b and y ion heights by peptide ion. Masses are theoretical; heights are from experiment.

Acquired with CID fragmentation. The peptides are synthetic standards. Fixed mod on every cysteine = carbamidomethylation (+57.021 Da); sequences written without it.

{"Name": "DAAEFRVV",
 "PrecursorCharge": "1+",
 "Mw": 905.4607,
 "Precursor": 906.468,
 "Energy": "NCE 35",
 "mz": [258.108, 373.256, 387.151, 520.324, 534.219, 649.367, 690.321, 720.404, 789.389, 791.441],
 "intensity": [1, 1, 3, 37, 2, 1, 19, 3, 8, 100],
 "label": ["b3+", "y3+", "b4+", "y4+", "b5+", "y5+", "b6+", "y6+", "b7+", "y7+"]}

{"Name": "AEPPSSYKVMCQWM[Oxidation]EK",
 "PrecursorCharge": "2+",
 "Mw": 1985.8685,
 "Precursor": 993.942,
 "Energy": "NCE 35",
 "mz": [298.140, 423.191, 480.245, 482.225, 569.257, 609.270, 625.781, 628.285, 689.810, 709.817, 732.320, 737.329, 753.333, 782.850, 796.849, 845.375, 860.415, 893.902, 897.359, 920.889, 958.423, 959.483, 1028.400, 1090.524, 1127.468, 1250.554, 1255.563, 1378.613, 1418.627, 1505.659, 1564.692, 1592.691, 1689.743, 1711.728, 1840.770],
 "intensity": [1, 1, 1, 1, 1, 1, 1, 1, 1, 1, 2, 1, 1, 1, 1, 2, 1, 100, 2, 2, 2, 3, 3, 1, 3, 1, 1, 1, 1, 1, 1, 1, 1, 1, 1],
 "label": ["b3+", "y3+", "b9++", "b5+", "b6+", "y4+", "b11++", "y9++", "b12++", "y10++", "b7+", "y5+", "y11++", "b13++", "y12++", "y13++", "b8+", "y14++", "y6+", "b15++", "y15++", "b9+", "y7+", "b10+", "y8+", "b11+", "y9+", "b12+", "y10+", "y11+", "b13+", "y12+", "y13+", "b14+", "b15+"]}

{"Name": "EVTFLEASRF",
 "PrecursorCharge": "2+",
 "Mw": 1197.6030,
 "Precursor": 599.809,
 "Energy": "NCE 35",
 "mz": [166.086, 229.118, 305.153, 322.187, 330.166, 361.695, 409.219, 435.229, 477.234, 480.257, 485.753, 517.269, 535.287, 609.299, 719.361, 722.383, 790.398, 869.452, 877.430, 970.499, 1033.531, 1069.568],
 "intensity": [1, 7, 1, 19, 5, 1, 29, 3, 7, 57, 13, 100, 1, 75, 11, 41, 12, 17, 10, 26, 56, 1],
 "label": ["y1+", "b2+", "y5++", "y2+", "b3+", "y6++", "y3+", "y7++", "b4+", "y4+", "y8++", "b9++", "y9++", "y5+", "b6+", "y6+", "b7+", "y7+", "b8+", "y8+", "b9+", "y9+"]}

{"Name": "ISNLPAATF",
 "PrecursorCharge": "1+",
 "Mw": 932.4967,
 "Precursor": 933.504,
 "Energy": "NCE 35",
 "mz": [267.134, 315.166, 338.171, 409.208, 428.250, 506.261, 525.303, 596.340, 619.345, 667.377, 733.388, 768.425, 820.420],
 "intensity": [1, 1, 1, 1, 4, 100, 3, 7, 13, 46, 27, 52, 2],
 "label": ["y2+", "b3+", "y3+", "y4+", "b4+", "y5+", "b5+", "b6+", "y6+", "b7+", "y7+", "b8+", "y8+"]}

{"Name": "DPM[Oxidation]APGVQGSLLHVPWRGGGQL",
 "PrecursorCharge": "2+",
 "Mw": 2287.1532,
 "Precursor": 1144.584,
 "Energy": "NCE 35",
 "mz": [360.122, 374.203, 431.159, 431.225, 528.212, 585.234, 587.326, 610.338, 660.324, 684.302, 710.396, 758.385, 773.405, 812.361, 851.424, 852.471, 869.382, 870.458, 880.981, 929.475, 929.508, 956.414, 965.026, 969.526, 986.497, 1015.007, 1038.544, 1069.498, 1079.036, 1087.070, 1106.585, 1182.582, 1219.669, 1319.641, 1332.754, 1418.710, 1419.786, 1476.807, 1515.762, 1604.866, 1701.842, 1703.934, 1760.955, 1857.943, 1858.008, 1914.964, 1929.045],
 "intensity": [1, 1, 1, 1, 1, 1, 1, 1, 1, 1, 1, 1, 1, 1, 1, 1, 1, 30, 1, 14, 14, 1, 10, 6, 1, 1, 6, 1, 5, 100, 5, 1, 2, 3, 1, 10, 8, 2, 1, 1, 1, 1, 1, 2, 2, 1, 1],
 "label": ["b3+", "y4+", "b4+", "y5+", "b5+", "b6+", "y6+", "y11++", "b13++", "b7+", "y13++", "b15++", "y7+", "b8+", "b16++", "y16++", "b9+", "y8+", "y17++", "b17++", "y18++", "b10+", "y19++", "y9+", "b19++", "b20++", "y20++", "b11+", "b21++", "y21++", "y10+", "b12+", "y11+", "b13+", "y12+", "b14+", "y13+", "y14+", "b15+", "y15+", "b16+", "y16+", "y17+", "b17+", "y18+", "b18+", "y19+"]}

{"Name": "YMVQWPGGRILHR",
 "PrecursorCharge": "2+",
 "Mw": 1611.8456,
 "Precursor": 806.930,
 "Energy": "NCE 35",
 "mz": [295.111, 312.178, 376.238, 394.180, 425.262, 453.275, 522.238, 538.261, 538.346, 546.315, 594.803, 610.344, 651.345, 659.878, 694.447, 708.317, 719.874, 725.398, 751.469, 862.392, 905.543, 919.413, 1075.514, 1091.622, 1188.598, 1219.681, 1301.682, 1318.749, 1438.741],
 "intensity": [20, 9, 7, 9, 10, 13, 14, 16, 16, 9, 2, 23, 26, 12, 9, 22, 11, 7, 23, 2, 40, 3, 25, 8, 5, 3, 21, 3, 100],
 "label": ["b2+", "y2+", "y6++", "b3+", "y3+", "y8++", "b4+", "b9++", "y4+", "y9++", "b10++", "y10++", "b11++", "y11++", "y5+", "b5+", "b12++", "y12++", "y6+", "b7+", "y8+", "b8+", "b9+", "y9+", "b10+", "y10+", "b11+", "y11+", "b12+"]}